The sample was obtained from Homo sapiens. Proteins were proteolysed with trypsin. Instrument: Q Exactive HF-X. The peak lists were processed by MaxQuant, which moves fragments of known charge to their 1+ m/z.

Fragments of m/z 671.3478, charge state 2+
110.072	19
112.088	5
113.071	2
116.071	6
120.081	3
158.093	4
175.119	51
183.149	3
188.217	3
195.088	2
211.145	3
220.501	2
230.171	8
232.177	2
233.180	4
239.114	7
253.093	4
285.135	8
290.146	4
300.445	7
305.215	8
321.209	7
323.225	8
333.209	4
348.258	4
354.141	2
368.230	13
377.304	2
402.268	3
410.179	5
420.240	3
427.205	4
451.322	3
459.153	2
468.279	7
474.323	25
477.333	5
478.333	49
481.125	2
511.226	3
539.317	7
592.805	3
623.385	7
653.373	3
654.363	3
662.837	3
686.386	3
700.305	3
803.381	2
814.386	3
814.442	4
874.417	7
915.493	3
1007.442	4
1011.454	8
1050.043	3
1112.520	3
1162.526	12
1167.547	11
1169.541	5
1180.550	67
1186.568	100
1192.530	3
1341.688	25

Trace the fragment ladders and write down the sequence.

Charge 2+ and m/z 671.3478 put the neutral mass of the precursor at 1340.681 Da.

y ladder (C-terminus first), start = water + proton (19.018):
y1 175.119: +156.101 = R
y2 290.146: +115.027 = D
y3 427.205: +137.059 = H
y? 803.381: +376.176 = unidentified residues
y? 874.417: +71.036 = A
Delta (MH+ - last y): 467.27 = Y with the terminal +304.21

The b ions, taken from the N-terminus, build up from a proton (1.007):
b1 468.279: +467.272 = Y with the terminal +304.21
b2 539.317: +71.038 = A
b3 686.386: +147.069 = F
b4 814.442: +128.056 = Q
b5 915.493: +101.051 = T
What remains between the final b ion and the whole peptide (MH+, less water)? 408.18 = unidentified residues

It matches (+304.21)-YAFQTHDR, which is 1340.680 Da by calculation.

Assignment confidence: 99%
Fragment ions: 110.072 = imm(H), 112.088 = imm(R-NH3), 120.081 = imm(F), 158.093 = y1-NH3, 175.119 = y1, 290.146 = y2, 305.215 = whole tag, 354.141 = THD internal, 410.179 = y3-NH3, 427.205 = y3, 468.279 = b1, 511.226 = y4-NH3, 539.317 = b2, 662.837 = precursor-NH3 2+, 686.386 = b3, 803.381 = y6, 814.442 = b4, 874.417 = y7, 915.493 = b5, 1341.688 = precursor